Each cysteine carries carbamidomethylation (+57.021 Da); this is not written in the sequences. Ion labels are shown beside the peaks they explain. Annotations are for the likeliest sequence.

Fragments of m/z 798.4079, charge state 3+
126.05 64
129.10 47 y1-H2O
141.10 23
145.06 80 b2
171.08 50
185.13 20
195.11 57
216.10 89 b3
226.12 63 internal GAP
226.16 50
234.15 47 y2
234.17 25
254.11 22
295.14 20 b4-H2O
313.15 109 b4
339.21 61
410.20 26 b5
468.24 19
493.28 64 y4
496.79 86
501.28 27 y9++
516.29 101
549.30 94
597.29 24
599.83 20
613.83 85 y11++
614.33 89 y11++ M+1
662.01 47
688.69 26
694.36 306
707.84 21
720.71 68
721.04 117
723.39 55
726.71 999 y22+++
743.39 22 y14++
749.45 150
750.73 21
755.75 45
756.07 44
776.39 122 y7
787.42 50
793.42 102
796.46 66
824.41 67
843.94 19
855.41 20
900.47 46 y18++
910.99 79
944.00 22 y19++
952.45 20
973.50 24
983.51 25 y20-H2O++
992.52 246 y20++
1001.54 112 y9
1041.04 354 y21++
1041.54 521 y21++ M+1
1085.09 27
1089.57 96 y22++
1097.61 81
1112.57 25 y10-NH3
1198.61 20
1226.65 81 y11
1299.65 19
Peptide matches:
  SGAPPPSGSAVSTAPQPKPADKMSK: secure, 99%
Modifications: none | Formula: C102H169N29O35S | Mass error: -1.6 ppm | Bonds covered: 12 of 24 | Observed mass: 2392.202 Da

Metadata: The biological material was derived from Homo sapiens. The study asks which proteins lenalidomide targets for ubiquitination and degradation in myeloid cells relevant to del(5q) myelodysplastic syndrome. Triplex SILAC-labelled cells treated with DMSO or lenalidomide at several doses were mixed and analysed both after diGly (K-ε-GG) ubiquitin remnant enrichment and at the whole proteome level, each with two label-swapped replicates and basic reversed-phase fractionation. Conditions of this sample: extract: whole proteome; method: triplex SILAC (light/medium/heavy), basic reversed-phase fractionation, Q Exactive; silac mix: light lenalidomide 1 uM, medium lenalidomide 10 uM, heavy DMSO; fraction: 16. Enzyme used for proteolysis: trypsin. Frag. method: HCD.